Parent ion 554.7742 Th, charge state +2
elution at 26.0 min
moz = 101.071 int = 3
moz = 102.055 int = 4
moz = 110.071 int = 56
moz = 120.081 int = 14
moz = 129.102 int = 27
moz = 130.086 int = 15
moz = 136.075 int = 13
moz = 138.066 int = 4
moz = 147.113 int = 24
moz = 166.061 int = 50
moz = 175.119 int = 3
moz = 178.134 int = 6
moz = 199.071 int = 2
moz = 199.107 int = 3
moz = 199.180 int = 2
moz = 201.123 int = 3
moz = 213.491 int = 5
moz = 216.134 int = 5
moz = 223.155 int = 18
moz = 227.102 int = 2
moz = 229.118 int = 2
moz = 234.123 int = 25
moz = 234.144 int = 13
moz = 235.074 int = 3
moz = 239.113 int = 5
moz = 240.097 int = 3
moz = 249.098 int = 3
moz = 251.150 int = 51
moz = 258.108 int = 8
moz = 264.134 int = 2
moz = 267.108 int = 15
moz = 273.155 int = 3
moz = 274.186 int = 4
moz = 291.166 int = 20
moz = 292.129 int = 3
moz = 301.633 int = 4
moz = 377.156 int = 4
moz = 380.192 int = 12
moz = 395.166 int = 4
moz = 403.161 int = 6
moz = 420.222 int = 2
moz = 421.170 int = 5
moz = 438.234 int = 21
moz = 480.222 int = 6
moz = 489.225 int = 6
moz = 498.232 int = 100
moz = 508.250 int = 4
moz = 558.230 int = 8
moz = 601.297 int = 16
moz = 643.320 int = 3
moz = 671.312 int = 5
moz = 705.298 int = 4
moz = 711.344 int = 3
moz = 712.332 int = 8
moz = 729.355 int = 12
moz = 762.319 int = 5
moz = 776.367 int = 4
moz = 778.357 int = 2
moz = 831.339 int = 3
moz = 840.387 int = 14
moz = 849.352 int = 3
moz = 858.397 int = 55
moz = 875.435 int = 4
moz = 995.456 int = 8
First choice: IHEQYFGSK
Confidence: 99%
Lower-ranked matches: -
Modified residues: none; Chemical formula: C51H73N13O15; Calculated monoisotopic mass: 1107.5349 Da; Intensity explained: 80%; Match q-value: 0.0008
Annotated peaks: y8 2+ at 498.232, immonium H at 110.071, y7 at 858.397, b2 at 251.150, y1-H2O at 129.102, y1 at 147.113, y4 at 438.234, y3 at 291.166, a2 at 223.155, y5 at 601.297, internal-HE at 267.108, y1-NH3 at 130.086, immonium F at 120.081, y7-H2O at 840.387, y2 at 234.144, immonium Y at 136.075, y6 at 729.355, b3 at 380.192, y6-NH3 at 712.332, internal-EQ at 258.108, internal-HEQY at 558.230, y8 at 995.456, y8-H2O 2+ at 489.225, internal-EQY-H2O at 403.161, internal-HE-CO at 239.113, y2-H2O at 216.134, b5 at 671.312, internal-EQY at 421.170, b4 at 508.250, immonium E at 102.055, internal-HEQ-H2O at 377.156, internal-HEQ at 395.166, internal-HE-H2O at 249.098, internal-EQ-H2O at 240.097, y6-H2O at 711.344, a5 at 643.320, immonium Q at 101.071, internal-QY at 292.129, y3-H2O at 273.155, internal-QY-CO at 264.134, y4-H2O at 420.222

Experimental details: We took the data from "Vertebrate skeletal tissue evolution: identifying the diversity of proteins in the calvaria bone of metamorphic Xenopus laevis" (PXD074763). Derived from Xenopus laevis. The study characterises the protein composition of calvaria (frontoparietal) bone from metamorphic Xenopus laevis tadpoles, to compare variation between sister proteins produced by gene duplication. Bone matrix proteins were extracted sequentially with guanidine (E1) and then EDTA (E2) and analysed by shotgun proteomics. Digested with trypsin. Setup: Q Exactive HF-X, HCD.